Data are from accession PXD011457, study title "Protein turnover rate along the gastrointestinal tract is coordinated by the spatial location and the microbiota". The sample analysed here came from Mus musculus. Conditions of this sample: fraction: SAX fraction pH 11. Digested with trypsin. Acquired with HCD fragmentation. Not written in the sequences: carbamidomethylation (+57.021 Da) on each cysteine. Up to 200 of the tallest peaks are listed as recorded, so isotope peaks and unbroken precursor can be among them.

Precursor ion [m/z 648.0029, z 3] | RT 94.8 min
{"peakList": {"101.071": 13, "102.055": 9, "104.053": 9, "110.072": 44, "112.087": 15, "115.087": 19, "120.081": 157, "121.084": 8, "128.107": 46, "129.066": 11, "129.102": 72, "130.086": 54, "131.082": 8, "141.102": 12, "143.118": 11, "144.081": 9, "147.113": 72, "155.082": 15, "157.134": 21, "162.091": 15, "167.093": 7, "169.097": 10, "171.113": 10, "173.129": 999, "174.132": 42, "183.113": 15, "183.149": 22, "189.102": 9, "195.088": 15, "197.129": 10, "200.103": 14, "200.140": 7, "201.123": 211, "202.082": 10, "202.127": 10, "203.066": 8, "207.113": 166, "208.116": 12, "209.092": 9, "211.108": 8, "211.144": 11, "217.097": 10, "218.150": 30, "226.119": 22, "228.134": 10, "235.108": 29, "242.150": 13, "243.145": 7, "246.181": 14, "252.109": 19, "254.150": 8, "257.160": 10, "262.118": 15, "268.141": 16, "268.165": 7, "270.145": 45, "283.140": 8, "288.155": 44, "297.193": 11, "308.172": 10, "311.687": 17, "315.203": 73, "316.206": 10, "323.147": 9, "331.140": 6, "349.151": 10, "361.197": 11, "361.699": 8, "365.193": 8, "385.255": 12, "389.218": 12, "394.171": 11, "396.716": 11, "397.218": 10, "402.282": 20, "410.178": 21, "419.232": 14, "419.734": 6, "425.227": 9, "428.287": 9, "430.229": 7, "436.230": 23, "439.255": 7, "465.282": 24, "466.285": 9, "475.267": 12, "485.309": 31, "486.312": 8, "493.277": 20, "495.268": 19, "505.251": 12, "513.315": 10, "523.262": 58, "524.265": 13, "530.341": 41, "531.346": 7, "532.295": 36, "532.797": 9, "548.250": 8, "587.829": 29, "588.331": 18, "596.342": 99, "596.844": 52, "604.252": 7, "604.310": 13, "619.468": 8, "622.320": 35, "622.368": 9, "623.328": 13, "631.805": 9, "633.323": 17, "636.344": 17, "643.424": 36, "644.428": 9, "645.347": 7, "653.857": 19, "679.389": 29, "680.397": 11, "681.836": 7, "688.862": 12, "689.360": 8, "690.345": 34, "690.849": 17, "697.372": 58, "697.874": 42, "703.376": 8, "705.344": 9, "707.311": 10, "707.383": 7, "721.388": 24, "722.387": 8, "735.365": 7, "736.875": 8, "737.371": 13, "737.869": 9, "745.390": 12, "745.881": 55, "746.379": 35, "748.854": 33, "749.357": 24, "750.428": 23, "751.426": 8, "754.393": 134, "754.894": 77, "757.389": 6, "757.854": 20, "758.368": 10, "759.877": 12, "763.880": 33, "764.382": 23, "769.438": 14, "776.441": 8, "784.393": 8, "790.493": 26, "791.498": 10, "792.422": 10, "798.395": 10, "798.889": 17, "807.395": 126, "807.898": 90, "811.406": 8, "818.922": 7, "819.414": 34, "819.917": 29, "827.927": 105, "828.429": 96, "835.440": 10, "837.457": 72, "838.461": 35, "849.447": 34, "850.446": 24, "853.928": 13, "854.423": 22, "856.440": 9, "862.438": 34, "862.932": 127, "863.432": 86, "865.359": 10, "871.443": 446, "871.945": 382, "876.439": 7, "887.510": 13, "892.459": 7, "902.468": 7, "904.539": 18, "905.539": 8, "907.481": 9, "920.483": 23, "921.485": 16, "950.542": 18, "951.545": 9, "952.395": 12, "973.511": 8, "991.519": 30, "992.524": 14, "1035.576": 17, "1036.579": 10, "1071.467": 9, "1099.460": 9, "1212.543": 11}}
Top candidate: SLSFNSDRMNFLQRVK
Conf.: 99%
Elemental formula: C84H136N26O25S; Monoisotopic mass: 1940.9891 Da; Precursor mass error: -1.1 ppm; Share of listed intensity explained: 66%; Bonds covered: 14 of 15; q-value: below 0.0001; Order not shown by the fragments: S1-L2
Explained peaks: 147.11 (y1); 246.18 (y2); 402.28 (y3); 530.34 (y4); 643.42 (y5); 790.49 (y6); 904.54 (y7); 1035.58 (y8); 596.34 (y9^2+); 653.86 (y10^2+); 697.37 (y11^2+); 754.39 (y12^2+); 827.93 (y13^2+); 871.44 (y14^2+); 201.12 (b2); 288.16 (b3); 129.10 (y1-H2O); 130.09 (y1-NH3); 385.26 (y3-NH3); 513.32 (y4-NH3); 257.16 (y4-NH3^2+); 887.51 (y7-NH3); 587.83 (y9-NH3^2+); 645.35 (y10-NH3^2+); 688.86 (y11-NH3^2+); 745.39 (y12-H2O^2+); 745.88 (y12-NH3^2+); 818.92 (y13-H2O^2+); 819.41 (y13-NH3^2+); 862.44 (y14-H2O^2+); 862.93 (y14-NH3^2+); 183.11 (b2-H2O); 270.15 (b3-H2O); 173.13 (a2); 202.08 (int NS); 203.07 (int SD); 207.11 (int SF-CO); 217.10 (int SF-H2O); 235.11 (int SF); 242.15 (int LQ); 262.12 (int FN); 331.14 (int SFN-H2O); 349.15 (int SFN); 389.22 (int FLQ); 101.07 (immonium Q); 104.05 (immonium M); 112.09 (immonium R-NH3); 120.08 (immonium F); 121.08 (immonium F M+1); 174.13 (a2 M+1); 202.13 (b2 M+1); 208.12 (int SF-CO M+1); 531.35 (y4 M+1); 588.33 (y9-NH3^2+ M+1); 596.84 (y9^2+ M+1); 644.43 (y5 M+1); 689.36 (y11-NH3^2+ M+1); 697.87 (y11^2+ M+1); 746.38 (y12-NH3^2+ M+1); 754.89 (y12^2+ M+1); 791.50 (y6 M+1); 819.92 (y13-NH3^2+ M+1); 828.43 (y13^2+ M+1); 863.43 (y14-NH3^2+ M+1); 871.95 (y14^2+ M+1); 905.54 (y7 M+1); 1036.58 (y8 M+1)